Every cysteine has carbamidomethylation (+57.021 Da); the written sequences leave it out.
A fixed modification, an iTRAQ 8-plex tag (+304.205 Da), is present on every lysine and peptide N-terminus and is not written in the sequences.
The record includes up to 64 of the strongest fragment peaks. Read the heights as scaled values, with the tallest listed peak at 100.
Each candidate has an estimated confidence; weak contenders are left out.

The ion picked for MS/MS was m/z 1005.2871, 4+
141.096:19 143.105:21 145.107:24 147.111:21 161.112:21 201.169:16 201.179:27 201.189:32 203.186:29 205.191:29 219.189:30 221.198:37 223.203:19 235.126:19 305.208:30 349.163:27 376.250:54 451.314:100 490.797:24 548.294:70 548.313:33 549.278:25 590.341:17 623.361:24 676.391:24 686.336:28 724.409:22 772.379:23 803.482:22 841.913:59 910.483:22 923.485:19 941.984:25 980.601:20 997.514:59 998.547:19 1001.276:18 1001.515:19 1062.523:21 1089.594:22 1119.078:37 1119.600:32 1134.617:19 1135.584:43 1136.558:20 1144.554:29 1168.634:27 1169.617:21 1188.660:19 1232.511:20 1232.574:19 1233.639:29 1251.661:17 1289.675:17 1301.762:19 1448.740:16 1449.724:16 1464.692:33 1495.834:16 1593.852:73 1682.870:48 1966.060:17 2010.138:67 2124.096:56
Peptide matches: {"AGDKPLSGSGN(deam)GSGSIELVPHNTVHSWTGDK": "moderate, 75%"}
Observed mass: 4017.119 Da
Interpreted peaks:
141.096 19 unknown
143.105 21 unknown
145.107 24 unknown
147.111 21 unknown
161.112 21 unknown
201.169 16 unknown
201.179 27 unknown
201.189 32 unknown
203.186 29 unknown
205.191 29 unknown
219.189 30 unknown
221.198 37 unknown
223.203 19 unknown
235.126 19 unknown
305.208 30 cleaved tag
349.163 27 unknown
376.250 54 b1
451.314 100 y1
490.797 24 b4 2+
548.294 70 b3
548.313 33 unknown
549.278 25 internal-PHNTV
590.341 17 unknown
623.361 24 y3
676.391 24 unknown
686.336 28 internal-PHNTVH
724.409 22 y4
772.379 23 unknown
803.482 22 unknown
841.913 59 y12 2+
910.483 22 y5
923.485 19 unknown
941.984 25 unknown
980.601 20 b4
997.514 59 y6
998.547 19 unknown
1001.276 18 unknown
1001.515 19 unknown
1062.523 21 unknown
1089.594 22 unknown
1119.078 37 b18 2+
1119.600 32 unknown
1134.617 19 unknown
1135.584 43 unknown
1136.558 20 unknown
1144.554 29 unknown
1168.634 27 b19 2+
1169.617 21 unknown
1188.660 19 unknown
1232.511 20 unknown
1232.574 19 unknown
1233.639 29 y8
1251.661 17 unknown
1289.675 17 unknown
1301.762 19 unknown
1448.740 16 y10
1449.724 16 unknown
1464.692 33 unknown
1495.834 16 unknown
1593.852 73 b11
1682.870 48 y12
1966.060 17 unknown
2010.138 67 unknown
2124.096 56 b17

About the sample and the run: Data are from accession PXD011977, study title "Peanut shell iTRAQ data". Species of origin: Arachis hypogaea. Recorded for this sample: run type: fraction series; material: shell; extract: high-pH reversed-phase peptide fraction; itraq channels: mixed treatment conditions. Digestion enzyme: trypsin. Measurements were performed with TripleTOF 5600 as the instrument.